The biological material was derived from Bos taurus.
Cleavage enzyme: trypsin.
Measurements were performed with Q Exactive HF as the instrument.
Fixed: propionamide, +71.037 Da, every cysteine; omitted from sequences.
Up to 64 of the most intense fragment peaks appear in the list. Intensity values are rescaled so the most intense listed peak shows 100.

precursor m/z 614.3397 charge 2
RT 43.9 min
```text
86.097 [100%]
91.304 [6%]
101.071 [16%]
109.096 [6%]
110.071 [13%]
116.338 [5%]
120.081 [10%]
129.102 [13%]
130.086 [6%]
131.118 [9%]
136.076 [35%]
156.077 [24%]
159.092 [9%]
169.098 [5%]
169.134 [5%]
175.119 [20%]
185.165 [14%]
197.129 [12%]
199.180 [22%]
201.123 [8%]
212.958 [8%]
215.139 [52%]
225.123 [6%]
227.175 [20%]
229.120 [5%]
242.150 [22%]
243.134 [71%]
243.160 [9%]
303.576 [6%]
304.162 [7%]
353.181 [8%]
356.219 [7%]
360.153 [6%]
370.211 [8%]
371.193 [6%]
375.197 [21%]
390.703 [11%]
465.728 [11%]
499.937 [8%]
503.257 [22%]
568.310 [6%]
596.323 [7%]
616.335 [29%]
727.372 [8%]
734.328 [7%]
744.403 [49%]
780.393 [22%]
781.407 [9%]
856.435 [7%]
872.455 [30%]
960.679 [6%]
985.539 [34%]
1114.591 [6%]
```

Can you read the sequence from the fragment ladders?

Precursor m/z 614.3397 at 2+ works out to 1226.665 Da neutral mass.

y ions: C-terminus first, starting mass water plus a proton (19.018):
y1 175.119: +156.101 = R
y2 304.162: +129.043 = E
y3 375.197: +71.035 = A
y4 503.257: +128.060 = Q
y5 616.335: +113.078 = L/I
y6 744.403: +128.068 = Q
y7 872.455: +128.052 = Q
y8 985.539: +113.084 = L/I
y9 1114.591: +129.052 = E
From the last y ion to the intact peptide (MH+): 113.08 = L/I

For the b series, read from the N-terminus and start from a proton (1.007):
b2 243.134: +242.127 = a gap consistent with E + L/I, or K + N
b3 356.219: +113.085 = L/I

The sequence assigned to this spectrum is LELQQLQAER, and its computed mass is 1226.662 Da. The masses do not tell L from I, so that choice is not read from the ladders.

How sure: 0.99
Peak annotations: 86.097 -> imm. L/I, 101.071 -> imm. Q, 175.119 -> y1, 215.139 -> a2, 225.123 -> b2-18, 242.150 -> int LQ, 243.134 -> b2, 304.162 -> y2, 353.181 -> int ELQ-18, 356.219 -> b3, 370.211 -> int LQQ, 371.193 -> int ELQ, 375.197 -> y3, 503.257 -> y4, 616.335 -> y5, 727.372 -> y6-17, 744.403 -> y6, 872.455 -> y7, 985.539 -> y8, 1114.591 -> y9